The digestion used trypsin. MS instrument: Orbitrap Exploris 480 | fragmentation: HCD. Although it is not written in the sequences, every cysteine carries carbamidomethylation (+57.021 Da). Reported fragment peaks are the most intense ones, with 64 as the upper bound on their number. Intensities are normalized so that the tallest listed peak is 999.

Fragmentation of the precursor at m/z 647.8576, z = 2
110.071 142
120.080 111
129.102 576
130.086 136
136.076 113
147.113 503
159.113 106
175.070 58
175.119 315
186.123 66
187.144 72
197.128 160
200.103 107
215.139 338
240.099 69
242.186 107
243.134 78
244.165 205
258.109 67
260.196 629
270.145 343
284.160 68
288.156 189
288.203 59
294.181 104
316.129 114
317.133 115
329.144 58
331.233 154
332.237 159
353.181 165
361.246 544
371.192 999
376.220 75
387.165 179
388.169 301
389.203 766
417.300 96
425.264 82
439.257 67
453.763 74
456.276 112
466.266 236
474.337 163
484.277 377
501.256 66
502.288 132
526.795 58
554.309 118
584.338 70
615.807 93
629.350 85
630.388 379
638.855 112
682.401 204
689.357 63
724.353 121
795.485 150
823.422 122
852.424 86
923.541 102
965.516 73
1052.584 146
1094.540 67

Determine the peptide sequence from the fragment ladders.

The precursor ion at m/z 647.8576 carries charge 2+, so its neutral mass is 1293.701 Da.

With water plus a proton (19.018) as the starting point, the y ladder from the C-terminus reads:
y1 175.119: +156.101 = R
y2 288.203: +113.084 = L/I
y3 425.264: +137.061 = H
y4 554.309: +129.045 = E
y5 682.401: +128.092 = K
y6 795.485: +113.084 = L/I
y7 923.541: +128.056 = Q
y8 1052.584: +129.043 = E
How far from the last y ion to MH+? 242.12 = tentatively E + L/I, or K + N, order unknown

Combined: <gap 242.12>EQLKEHLR. These steps give only the mass of each gap. L = Leu or Ile.

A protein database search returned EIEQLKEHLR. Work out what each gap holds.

- EI: calculated 242.127, observed 242.12
Calculated mass 1293.704 Da; observed 1293.701 Da.

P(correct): 99%
Identified fragments:
mz,ion
215.139,a2
175.119,y1
682.401,y5
795.485,y6
1052.584,y8
110.071,imm H
554.309,y4
638.855,precursor-H2O++
923.541,y7
425.264,y3
243.134,b2
453.763,y7-NH3++
288.203,y2
526.795,y8++